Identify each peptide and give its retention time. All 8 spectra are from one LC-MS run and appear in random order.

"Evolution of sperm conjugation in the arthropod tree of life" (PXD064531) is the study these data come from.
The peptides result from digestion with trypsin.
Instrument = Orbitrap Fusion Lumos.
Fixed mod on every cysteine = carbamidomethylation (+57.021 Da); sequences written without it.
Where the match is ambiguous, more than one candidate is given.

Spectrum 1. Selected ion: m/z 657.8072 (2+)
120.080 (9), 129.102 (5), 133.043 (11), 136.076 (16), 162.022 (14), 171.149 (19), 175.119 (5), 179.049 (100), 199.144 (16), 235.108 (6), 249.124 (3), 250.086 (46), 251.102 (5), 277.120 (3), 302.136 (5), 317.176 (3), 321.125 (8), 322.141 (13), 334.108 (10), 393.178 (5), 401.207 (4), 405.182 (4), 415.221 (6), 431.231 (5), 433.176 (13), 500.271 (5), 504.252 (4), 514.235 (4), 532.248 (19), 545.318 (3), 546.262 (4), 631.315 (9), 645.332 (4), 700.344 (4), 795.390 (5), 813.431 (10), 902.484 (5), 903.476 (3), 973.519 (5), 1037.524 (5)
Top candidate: VVMSDVLSYAAC
Confidence: 99%
Assignments:
immonium C(cam): 133.043
immonium Y: 136.076
a2: 171.149
y1: 179.049
b2: 199.144
YA internal: 235.108
y2: 250.086
SY internal: 251.102
SDV internal: 302.136
y3: 321.125
SYA internal: 322.141
MSD internal: 334.108
SYAA internal: 393.178
SDVL internal: 415.221
VMSD internal: 433.176
a5: 504.252
b5-H2O: 514.235
b5: 532.248
b6: 631.315
b8-H2O: 813.431
Eluted at 95.8 min

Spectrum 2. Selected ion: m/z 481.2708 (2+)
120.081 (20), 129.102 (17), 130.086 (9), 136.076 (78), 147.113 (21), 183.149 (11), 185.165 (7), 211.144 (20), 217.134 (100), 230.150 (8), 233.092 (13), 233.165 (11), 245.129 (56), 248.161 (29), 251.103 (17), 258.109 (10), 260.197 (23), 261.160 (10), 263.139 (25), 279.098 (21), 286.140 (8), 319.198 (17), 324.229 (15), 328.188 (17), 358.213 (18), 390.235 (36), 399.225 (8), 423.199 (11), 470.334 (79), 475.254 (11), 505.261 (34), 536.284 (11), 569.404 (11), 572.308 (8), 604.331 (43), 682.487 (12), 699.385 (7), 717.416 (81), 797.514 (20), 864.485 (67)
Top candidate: PFLVDAATK
Confidence: 99%
Assignments:
immonium F: 120.081
y1-H2O: 129.102
y1-NH3: 130.086
y1: 147.113
a2: 217.134
y2-H2O: 230.150
FL-CO internal: 233.165
b2: 245.129
y2: 248.161
DAA internal: 258.109
FL internal: 261.160
VDA internal: 286.140
y3: 319.198
LVD internal: 328.188
b3: 358.213
y4: 390.235
LVDA internal: 399.225
FLVD internal: 475.254
y5: 505.261
b5: 572.308
y6: 604.331
y7: 717.416
y8: 864.485
Eluted at 86.0 min

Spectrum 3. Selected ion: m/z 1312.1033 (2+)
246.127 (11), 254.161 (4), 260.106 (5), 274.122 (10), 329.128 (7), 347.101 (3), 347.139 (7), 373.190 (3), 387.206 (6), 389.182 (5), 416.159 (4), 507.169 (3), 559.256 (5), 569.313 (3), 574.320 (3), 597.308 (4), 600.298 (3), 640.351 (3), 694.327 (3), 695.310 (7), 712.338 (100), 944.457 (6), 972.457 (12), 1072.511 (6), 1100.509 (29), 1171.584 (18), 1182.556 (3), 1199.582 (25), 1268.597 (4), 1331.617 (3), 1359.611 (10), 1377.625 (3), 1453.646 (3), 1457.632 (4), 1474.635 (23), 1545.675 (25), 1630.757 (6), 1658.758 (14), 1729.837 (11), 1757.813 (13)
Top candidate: RPSANADPYQVCN(deam)AIVCSVCLLD
Confidence: 99%
Assignments:
CL-CO internal: 246.127
b2: 254.161
VC internal: 260.106
CL internal: 274.122
VCS-H2O internal: 329.128
CN(deam)A internal: 347.101
VCS internal: 347.139
IVC internal: 373.190
CLL internal: 387.206
PYQ internal: 389.182
CSVC internal: 507.169
a6: 569.313
b6: 597.308
b11²⁺: 600.298
b7-H2O: 694.327
b7-NH3: 695.310
b7: 712.338
a9: 944.457
b9: 972.457
a10: 1072.511
b10: 1100.509
a11: 1171.584
b11-NH3: 1182.556
b11: 1199.582
a12: 1331.617
b12: 1359.611
b13: 1474.635
b14: 1545.675
a15: 1630.757
b15: 1658.758
a16: 1729.837
b16: 1757.813
Eluted at 97.1 min

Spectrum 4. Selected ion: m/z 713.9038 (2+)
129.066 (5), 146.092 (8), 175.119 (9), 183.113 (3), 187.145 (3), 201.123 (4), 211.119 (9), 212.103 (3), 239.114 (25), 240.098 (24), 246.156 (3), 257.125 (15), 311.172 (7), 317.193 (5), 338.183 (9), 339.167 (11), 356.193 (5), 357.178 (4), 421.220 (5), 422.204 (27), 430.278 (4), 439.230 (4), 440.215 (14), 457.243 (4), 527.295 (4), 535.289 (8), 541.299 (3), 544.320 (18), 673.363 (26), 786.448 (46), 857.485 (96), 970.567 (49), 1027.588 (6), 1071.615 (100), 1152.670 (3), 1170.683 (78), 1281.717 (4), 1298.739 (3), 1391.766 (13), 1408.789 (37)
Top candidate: QQVTLALENLAAR
Confidence: 99%
Assignments:
y1: 175.119
VT-H2O internal: 183.113
VT internal: 201.123
b2-H2O: 239.114
b2-NH3: 240.098
y2: 246.156
b2: 257.125
y3: 317.193
b3-H2O: 338.183
b3-NH3: 339.167
b3: 356.193
LEN internal: 357.178
y4: 430.278
b4-H2O: 439.230
b4-NH3: 440.215
b4: 457.243
y5-NH3: 527.295
y5: 544.320
y6: 673.363
y7: 786.448
y8: 857.485
y9: 970.567
y10: 1071.615
y11-H2O: 1152.670
y11: 1170.683
y12-NH3: 1281.717
y12: 1298.739
Eluted at 79.9 min

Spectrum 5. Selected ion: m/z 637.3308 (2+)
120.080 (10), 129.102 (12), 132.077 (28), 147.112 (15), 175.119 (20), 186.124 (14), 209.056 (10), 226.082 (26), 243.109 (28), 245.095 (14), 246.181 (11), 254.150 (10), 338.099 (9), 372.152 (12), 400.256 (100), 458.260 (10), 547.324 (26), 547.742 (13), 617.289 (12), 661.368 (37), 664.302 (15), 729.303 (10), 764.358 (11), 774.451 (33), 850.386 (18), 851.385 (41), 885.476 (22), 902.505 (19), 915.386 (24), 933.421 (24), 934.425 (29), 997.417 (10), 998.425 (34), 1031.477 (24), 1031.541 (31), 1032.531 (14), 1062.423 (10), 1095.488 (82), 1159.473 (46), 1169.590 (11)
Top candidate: NQEQLNFPGVK
Confidence: 99%
Assignments:
immonium F: 120.080
y1-H2O: 129.102
y1: 147.112
b2-NH3: 226.082
b2: 243.109
y2: 246.181
PGV internal: 254.150
b3: 372.152
y4: 400.256
y5: 547.324
y6: 661.368
y7: 774.451
y8-NH3: 885.476
y8: 902.505
Eluted at 64.2 min

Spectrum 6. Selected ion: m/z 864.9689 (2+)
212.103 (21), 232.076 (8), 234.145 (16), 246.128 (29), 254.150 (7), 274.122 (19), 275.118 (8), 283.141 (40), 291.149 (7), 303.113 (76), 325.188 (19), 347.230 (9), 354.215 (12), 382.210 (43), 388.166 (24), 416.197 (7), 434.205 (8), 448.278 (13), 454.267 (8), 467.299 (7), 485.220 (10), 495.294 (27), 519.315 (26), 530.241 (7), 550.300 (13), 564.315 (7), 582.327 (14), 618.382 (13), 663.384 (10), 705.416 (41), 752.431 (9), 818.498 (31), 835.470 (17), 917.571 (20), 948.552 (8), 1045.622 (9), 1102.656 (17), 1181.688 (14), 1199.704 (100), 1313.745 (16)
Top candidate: AACLNPGQVISVATLSK
Confidence: 99%
Assignments:
NP internal: 212.103
AC internal: 232.076
y2: 234.145
CL-CO internal: 246.128
CL internal: 274.122
a3: 275.118
PGQ internal: 283.141
b3: 303.113
LNP internal: 325.188
y3: 347.230
LNPG internal: 382.210
CLN internal: 388.166
b4: 416.197
y4: 448.278
CLNP internal: 485.220
PGQVI internal: 495.294
y5: 519.315
b5: 530.241
PGQVIS internal: 582.327
y6: 618.382
y7: 705.416
y8: 818.498
y9: 917.571
y10: 1045.622
y11: 1102.656
y12-H2O: 1181.688
y12: 1199.704
y13: 1313.745
Eluted at 85.2 min

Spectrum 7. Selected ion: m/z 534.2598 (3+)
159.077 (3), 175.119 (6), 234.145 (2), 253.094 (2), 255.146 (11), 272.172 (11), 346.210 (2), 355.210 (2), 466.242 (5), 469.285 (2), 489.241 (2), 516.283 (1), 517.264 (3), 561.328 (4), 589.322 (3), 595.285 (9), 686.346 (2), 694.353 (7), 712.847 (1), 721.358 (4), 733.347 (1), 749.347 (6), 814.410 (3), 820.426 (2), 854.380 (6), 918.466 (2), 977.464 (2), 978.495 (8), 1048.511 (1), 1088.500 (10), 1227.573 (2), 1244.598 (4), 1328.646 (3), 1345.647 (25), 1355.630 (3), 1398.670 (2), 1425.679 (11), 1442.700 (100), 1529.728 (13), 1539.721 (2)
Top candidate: ASPTRPHCVEYQR
Confidence: 99%
Assignments:
b2: 159.077
y1: 175.119
PTR internal: 355.210
y3: 466.242
PTRPH internal: 589.322
y4: 595.285
y5: 694.353
y11-H2O²⁺: 712.847
y6: 854.380
y8: 1088.500
y9-NH3: 1227.573
y9: 1244.598
y10: 1345.647
y11-NH3: 1425.679
y11: 1442.700
y12: 1529.728
Eluted at 29.8 min

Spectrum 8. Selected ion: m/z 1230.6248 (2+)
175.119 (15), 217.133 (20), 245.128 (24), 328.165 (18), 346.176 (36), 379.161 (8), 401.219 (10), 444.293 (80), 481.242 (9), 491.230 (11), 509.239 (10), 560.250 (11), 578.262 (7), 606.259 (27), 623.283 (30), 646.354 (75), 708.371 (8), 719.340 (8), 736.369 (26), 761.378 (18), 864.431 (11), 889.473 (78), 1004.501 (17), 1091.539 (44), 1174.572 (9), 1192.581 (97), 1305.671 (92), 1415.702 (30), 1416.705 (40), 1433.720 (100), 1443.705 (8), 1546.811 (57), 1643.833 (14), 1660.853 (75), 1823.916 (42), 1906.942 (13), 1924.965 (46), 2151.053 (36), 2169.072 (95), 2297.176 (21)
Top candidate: YKPFTYNIQLTSDKDSDAVVR
Confidence: 99%
Assignments:
y1: 175.119
PF-CO internal: 217.133
PF internal: 245.128
PFT-H2O internal: 328.165
PFT internal: 346.176
TYN internal: 379.161
y4: 444.293
PFTY internal: 509.239
PFTYN internal: 623.283
y6: 646.354
PFTYNI internal: 736.369
y7: 761.378
y8: 889.473
y9: 1004.501
y10: 1091.539
y11-H2O: 1174.572
y11: 1192.581
y12: 1305.671
y13-H2O: 1415.702
y13-NH3: 1416.705
y13: 1433.720
y14: 1546.811
y15-NH3: 1643.833
y15: 1660.853
y16: 1823.916
y17-H2O: 1906.942
y17: 1924.965
y19-H2O: 2151.053
y19: 2169.072
y20: 2297.176
Eluted at 71.2 min